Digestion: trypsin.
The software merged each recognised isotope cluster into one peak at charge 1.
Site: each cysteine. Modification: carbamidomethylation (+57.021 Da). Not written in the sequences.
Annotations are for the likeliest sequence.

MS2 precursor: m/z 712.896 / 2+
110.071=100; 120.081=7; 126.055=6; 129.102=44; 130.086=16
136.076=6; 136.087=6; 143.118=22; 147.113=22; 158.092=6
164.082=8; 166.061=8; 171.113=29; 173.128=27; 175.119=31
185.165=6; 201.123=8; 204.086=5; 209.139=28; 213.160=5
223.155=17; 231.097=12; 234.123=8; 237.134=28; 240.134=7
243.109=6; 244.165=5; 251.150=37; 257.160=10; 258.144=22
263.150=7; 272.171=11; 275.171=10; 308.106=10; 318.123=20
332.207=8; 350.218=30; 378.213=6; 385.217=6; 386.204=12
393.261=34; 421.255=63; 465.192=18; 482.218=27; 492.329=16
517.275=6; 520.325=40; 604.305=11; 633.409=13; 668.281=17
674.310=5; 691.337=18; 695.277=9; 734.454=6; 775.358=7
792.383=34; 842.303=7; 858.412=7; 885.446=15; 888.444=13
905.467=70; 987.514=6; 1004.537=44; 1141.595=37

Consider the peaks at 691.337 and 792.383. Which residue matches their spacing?
For a gap of 101.046, the match is threonine (T), with residue mass 101.048.

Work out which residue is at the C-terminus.
K = lysine.

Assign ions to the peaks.
110.071 is immonium H | 905.467 is y8 | 421.255 is b4 | 1004.537 is y9 | 129.102 is y1-H2O | 520.325 is b5 | 1141.595 is y10 | 251.150 is int(LH) | 393.261 is a4 | 792.383 is y7 | 350.218 is int(VLH) | 171.113 is b2 | 209.139 is int(HV-CO) | 237.134 is int(HV) | 147.113 is y1 | 143.118 is a2 | 258.144 is y2-NH3 | 691.337 is y6 | 223.155 is int(LH-CO) | 130.086 is y1-NH3 | 492.329 is a5 | 633.409 is b6 | 888.444 is y8-NH3 | 386.204 is y3-NH3 | 604.305 is y5 | 275.171 is y2 | 257.160 is y2-H2O | 775.358 is y7-NH3 | 385.217 is y3-H2O | 517.275 is y4 | 185.165 is int(VL-CO) | 987.514 is y9-NH3 | 734.454 is b7 | 243.109 is int(NQ) | 213.160 is int(VL) | 674.310 is y6-NH3

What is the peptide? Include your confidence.
AVLHVLTSSNQQK 99%